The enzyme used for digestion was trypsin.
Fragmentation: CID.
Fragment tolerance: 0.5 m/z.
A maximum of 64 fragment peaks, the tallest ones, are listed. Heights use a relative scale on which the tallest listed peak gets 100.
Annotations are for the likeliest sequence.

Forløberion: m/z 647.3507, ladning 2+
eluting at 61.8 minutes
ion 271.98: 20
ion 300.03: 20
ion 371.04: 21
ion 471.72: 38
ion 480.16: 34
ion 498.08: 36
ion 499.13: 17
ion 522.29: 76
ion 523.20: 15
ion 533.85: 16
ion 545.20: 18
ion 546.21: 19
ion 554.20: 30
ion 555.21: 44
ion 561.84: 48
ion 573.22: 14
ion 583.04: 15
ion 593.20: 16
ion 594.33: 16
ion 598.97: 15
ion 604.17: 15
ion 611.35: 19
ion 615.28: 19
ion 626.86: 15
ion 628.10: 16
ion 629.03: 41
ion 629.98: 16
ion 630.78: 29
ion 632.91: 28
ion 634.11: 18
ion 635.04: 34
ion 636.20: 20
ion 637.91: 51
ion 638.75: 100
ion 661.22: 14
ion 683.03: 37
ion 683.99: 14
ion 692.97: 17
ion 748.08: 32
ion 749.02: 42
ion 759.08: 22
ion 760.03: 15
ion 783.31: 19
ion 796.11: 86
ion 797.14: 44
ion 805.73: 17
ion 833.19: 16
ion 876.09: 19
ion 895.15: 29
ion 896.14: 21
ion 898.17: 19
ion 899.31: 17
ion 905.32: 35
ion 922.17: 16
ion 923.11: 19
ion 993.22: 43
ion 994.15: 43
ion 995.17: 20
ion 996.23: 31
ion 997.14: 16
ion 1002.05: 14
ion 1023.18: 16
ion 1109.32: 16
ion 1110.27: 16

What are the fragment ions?
554.20 = y4 | 683.03 = y5 +E | 796.11 = y6 +L | 895.15 = y7 +V | 996.23 = y8 +T | 1109.32 = y9 +L | 555.21 = y9(2+) | 498.08 = b5 | 593.20 = b6-18 | 371.04 = a4 | 637.91 = prec-18(2+) | 683.99 = y5 iso1 | 797.14 = y6 iso1 | 997.14 = y8 iso1

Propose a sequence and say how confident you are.
LALTVLEDYEK
Assignment confidence: almost certain
Lower-ranked matches: none close

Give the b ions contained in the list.
b5.

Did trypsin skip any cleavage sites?
No missed sites.

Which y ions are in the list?
y4, y5, y6, y7, y8 and y9.